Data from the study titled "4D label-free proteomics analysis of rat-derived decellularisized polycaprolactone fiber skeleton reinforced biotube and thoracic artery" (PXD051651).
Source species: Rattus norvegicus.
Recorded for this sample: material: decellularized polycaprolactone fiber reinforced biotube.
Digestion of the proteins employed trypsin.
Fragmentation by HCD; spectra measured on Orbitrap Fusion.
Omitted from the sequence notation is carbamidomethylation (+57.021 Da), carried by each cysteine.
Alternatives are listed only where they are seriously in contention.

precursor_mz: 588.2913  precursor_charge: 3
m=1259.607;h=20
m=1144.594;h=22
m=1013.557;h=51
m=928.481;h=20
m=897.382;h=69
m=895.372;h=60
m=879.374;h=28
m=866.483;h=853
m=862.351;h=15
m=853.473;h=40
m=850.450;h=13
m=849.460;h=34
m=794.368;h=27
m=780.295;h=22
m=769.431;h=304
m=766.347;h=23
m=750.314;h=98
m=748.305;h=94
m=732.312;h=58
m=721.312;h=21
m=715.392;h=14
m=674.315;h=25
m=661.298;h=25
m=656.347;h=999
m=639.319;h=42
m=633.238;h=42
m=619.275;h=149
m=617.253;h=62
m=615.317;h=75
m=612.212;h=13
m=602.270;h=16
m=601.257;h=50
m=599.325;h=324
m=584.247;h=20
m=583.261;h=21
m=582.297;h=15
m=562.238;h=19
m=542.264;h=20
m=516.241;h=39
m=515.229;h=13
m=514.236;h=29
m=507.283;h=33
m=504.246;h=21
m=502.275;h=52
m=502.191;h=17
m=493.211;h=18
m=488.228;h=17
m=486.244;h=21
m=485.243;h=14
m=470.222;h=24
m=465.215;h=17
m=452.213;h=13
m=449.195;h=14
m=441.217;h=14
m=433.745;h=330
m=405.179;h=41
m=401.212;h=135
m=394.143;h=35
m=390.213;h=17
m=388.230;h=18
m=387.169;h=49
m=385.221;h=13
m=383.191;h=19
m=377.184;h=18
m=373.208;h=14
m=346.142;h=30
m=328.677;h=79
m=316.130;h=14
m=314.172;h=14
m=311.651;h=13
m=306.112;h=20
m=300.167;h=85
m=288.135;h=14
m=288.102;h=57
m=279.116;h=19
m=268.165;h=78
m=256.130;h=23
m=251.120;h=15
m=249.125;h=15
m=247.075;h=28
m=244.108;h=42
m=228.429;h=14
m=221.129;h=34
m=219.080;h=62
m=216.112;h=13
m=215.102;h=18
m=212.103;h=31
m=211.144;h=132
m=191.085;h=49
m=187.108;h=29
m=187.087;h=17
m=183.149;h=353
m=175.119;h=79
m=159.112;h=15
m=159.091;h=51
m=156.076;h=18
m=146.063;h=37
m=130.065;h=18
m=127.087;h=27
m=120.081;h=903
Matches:
#1 MSSVVDMFPIGPNNVR, probability 0.99
Chemical formula: C76H123N21O23S2; Monoisotopic mass: 1761.8542 Da; Precursor mass error: -1.2 ppm; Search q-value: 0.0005; Species: Rattus norvegicus; Order not shown by the fragments: M1-S2, N14-V15
Fragment matches: imm(F) (120.081); internal SV-CO (159.112); y1 (175.119); internal PI-CO (183.149); internal SV (187.108); a2 (191.085); internal PI (211.144); internal PN (212.103); internal VD (215.102); b2 (219.080); internal DM (247.075); internal MF-CO (251.120); internal PIG (268.165); internal MF (279.116); b3-H2O (288.102); y5 2+ (300.167); b3 (306.112); internal VVD (314.172); y6 2+ (328.677); internal VDM (346.142); internal SSVV (373.208); a4 (377.184); y7 2+ (385.221); b4-H2O (387.169); y3 (388.230); internal DMF (394.143); b4 (405.179); y8 2+ (433.745); y4-NH3 (485.243); internal VDMF (493.211); y4 (502.275); b5 (504.246); y9 2+ (507.283); y5 (599.325); b6 (619.275); y6-NH3 (639.319); y6 (656.347); b7-H2O (732.312); b7 (750.314); y7 (769.431); y8-NH3 (849.460); y8 (866.483); b8-H2O (879.374); b8 (897.382); y9 (1013.557); y10 (1144.594)